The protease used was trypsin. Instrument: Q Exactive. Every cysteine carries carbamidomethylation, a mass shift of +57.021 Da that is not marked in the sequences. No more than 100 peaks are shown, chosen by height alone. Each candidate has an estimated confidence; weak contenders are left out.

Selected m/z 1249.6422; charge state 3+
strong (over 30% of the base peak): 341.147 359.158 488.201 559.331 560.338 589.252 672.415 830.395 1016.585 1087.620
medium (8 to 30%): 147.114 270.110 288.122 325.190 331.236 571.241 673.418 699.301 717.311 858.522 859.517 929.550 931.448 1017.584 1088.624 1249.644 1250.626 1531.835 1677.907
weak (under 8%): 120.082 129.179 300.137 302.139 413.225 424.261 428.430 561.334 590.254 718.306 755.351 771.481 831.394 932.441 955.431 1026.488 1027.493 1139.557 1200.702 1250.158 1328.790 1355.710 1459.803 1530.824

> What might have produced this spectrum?
1. [Acetyl]-GSTAETQLTPVQVTDDEAALFAMQLASASVLPMALK (99%)

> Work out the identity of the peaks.
y1 +K (147.114), y3 +AL (331.236), y5 +PM (559.331), y6 +L (672.415), y7 +V (771.481), y8 +S (858.522), y9 +A (929.550), y10 +S (1016.585), y11 +A (1087.620), y12 +L (1200.702), y13 +Q (1328.790), y14 +M (1459.803), y15 +A (1530.824), y16 +F (1677.907), b3 +[Acetyl]-GST (288.122), b4 +A (359.158), b5 +E (488.201), b6 +T (589.252), b7 +Q (717.311), b8 +L (830.395), b9 +T (931.448), b3-H2O (270.110), b4-H2O (341.147), b6-H2O (571.241), b7-H2O (699.301), p(3+) (1249.644), int. PMA (300.137), int. TAE (302.139), int. PVQ (325.190), int. LPMA (413.225), int. PVQV (424.261), immonium F (120.082), y5 M+1 (560.338), b6 M+1 (590.254), y6 M+1 (673.418), b8 M+1 (831.394), y10 M+1 (1017.584), y11 M+1 (1088.624), y15 M+1 (1531.835)

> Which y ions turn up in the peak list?
y1, y3, y5, y6, y7, y8, y9, y10, y11, y12, y13, y14, y15 and y16.

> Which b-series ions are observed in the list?
b3, b4, b5, b6, b7, b8 and b9.